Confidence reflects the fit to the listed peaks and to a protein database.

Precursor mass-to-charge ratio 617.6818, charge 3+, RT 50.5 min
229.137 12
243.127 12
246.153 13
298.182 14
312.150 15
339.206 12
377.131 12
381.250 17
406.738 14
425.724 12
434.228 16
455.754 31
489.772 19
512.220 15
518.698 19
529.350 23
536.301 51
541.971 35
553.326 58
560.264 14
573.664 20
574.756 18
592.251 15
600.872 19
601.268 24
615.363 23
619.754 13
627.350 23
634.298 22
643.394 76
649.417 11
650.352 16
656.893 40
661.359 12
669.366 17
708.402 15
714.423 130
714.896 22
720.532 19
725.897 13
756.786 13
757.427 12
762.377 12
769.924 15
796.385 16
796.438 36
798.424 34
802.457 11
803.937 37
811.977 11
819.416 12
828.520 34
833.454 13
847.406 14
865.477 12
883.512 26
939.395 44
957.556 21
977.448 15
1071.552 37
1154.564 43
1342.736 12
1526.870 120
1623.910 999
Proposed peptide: NIPVDKLN(deam)EIANGLLAR (prob. 0.65); N(deam)IPVDKLNEIANGLLAR (prob. 0.15)
Measured neutral mass: 1850.024 Da
Ions assigned for the leading candidate:
y2: 246.15
y5: 529.35
y6: 643.39
y7: 714.42
y10^2+: 536.30
y12^2+: 656.89
y14: 1526.87
y15: 1623.91
y15-NH3^2+: 803.94
b6-NH3: 650.35

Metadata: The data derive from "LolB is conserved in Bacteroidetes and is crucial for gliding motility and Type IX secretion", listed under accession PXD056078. organism=Flavobacterium johnsoniae. Digestion was done with trypsin. Measured on timsTOF Pro.